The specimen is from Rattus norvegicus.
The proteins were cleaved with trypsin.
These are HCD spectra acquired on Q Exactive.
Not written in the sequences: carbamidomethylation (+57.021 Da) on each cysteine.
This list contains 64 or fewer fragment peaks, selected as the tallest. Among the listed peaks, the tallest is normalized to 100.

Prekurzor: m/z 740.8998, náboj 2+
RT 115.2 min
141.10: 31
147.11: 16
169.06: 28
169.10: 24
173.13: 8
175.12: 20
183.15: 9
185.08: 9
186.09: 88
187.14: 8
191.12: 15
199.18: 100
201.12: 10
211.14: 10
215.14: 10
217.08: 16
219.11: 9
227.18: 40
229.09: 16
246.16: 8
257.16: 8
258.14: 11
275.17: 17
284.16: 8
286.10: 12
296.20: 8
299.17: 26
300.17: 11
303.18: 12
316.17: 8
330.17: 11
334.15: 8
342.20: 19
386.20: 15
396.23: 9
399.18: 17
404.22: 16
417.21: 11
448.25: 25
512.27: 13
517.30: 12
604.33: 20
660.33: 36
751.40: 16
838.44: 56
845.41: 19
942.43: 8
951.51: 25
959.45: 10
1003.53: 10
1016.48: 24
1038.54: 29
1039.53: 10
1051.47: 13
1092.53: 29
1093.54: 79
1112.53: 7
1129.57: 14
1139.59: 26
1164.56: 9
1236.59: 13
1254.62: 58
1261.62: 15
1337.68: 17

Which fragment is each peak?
{"y1 +K": 147.11, "y2 +Q": 275.17, "y3 +E": 404.22, "y4 +L": 517.30, "y5 +S": 604.33, "y6 +F": 751.40, "y7 +S": 838.44, "y8 +I": 951.51, "y9 +S": 1038.54, "y10 +T": 1139.59, "y11 +D": 1254.62, "b2 +LL": 227.18, "b3 +D": 342.20, "y2-H2O": 257.16, "y2-NH3": 258.14, "y3-H2O": 386.20, "y11-H2O": 1236.59, "b5-H2O": 512.27, "a2": 199.18, "internal LDT": 330.17}

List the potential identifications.
- LLDTSISFSLEQK, probability 99%

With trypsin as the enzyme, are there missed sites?
It has none.

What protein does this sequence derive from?
ER membrane protein complex subunit 1 (Emc1, A0A8I5ZYA8), residues 386 to 398.

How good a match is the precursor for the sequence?
The error is +2.0 ppm, given a calculated m/z of 740.8983.